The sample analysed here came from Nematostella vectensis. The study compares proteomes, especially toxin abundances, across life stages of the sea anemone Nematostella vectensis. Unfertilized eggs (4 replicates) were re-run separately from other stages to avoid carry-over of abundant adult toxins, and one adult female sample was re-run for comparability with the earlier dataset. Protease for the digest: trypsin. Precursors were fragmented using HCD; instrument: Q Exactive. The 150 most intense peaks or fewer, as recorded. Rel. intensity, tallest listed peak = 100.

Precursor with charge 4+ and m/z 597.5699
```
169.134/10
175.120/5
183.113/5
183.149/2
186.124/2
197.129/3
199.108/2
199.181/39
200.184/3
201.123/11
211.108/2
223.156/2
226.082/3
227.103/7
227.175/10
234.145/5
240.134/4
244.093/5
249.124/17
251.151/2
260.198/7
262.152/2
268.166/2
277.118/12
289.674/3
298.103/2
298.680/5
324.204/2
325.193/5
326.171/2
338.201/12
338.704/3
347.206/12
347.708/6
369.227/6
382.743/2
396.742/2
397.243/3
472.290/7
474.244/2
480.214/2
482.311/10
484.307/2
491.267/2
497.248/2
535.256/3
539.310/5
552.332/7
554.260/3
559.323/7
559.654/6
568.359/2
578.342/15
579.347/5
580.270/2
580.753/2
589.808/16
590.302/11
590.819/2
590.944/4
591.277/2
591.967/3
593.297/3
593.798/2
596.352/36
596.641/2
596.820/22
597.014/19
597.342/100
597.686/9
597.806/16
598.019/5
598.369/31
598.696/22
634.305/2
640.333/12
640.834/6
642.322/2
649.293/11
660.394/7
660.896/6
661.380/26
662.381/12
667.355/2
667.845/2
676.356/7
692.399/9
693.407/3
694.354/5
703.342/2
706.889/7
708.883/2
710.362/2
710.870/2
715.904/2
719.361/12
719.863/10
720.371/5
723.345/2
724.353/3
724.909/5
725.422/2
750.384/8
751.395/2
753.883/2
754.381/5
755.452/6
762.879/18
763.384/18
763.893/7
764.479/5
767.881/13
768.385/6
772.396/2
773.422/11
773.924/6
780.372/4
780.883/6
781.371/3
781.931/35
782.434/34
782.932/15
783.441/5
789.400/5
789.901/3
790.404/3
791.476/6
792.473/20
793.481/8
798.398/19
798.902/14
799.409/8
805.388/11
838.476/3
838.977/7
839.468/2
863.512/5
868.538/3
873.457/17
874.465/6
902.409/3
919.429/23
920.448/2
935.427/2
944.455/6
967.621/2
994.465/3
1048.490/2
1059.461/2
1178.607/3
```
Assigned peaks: y5 661.380 | y7 873.457 | y10 1178.607 | y10 2+ 589.808 | y11 2+ 640.333 | y13 2+ 719.361 | y14 2+ 762.879 | y15 2+ 798.398 | b3 325.193 | b6 2+ 298.680 | b7 2+ 347.206 | b8 792.473 | b8 2+ 396.742 | b9 863.512 | y8-NH3 2+ 497.248 | y13-H2O 2+ 710.362 | y14-H2O 2+ 753.883 | y15-H2O 2+ 789.400 | b6-H2O 578.342 | b6-H2O 2+ 289.674 | b7-H2O 2+ 338.201 | a8 764.479 | int(PVA) 268.166 | b7-H2O 2+ isotope 338.704 | b7 2+ isotope 347.708 | b6-H2O isotope 579.347 | y11 2+ isotope 640.834 | y5 isotope 662.381 | y13-H2O 2+ isotope 710.870 | y13 2+ isotope 719.863 | y13 2+ 2nd isotope 720.371 | y14 2+ isotope 763.384 | y15-H2O 2+ isotope 789.901 | y15-H2O 2+ 2nd isotope 790.404 | b8 isotope 793.481 | y15 2+ isotope 798.902 | y15 2+ 2nd isotope 799.409 | y7 isotope 874.465
Putative peptide: RPAIGTPVASSATPAHPDPFNRK - 90%
Mods: none; Chemical formula: C105H167N33O31; Precursor error: -0.0 ppm; Share of listed intensity explained: 28%; Protein: Serine/threonine protein phosphatase 2A regulatory subunit (NEMVEDRAFT_v1g159439, A7RJB0); Protein positions: 8-30; Residues whose order the peaks leave open: R1-A3, I4-T6, S11-A12, P14-H16, P17-D18, P19-K23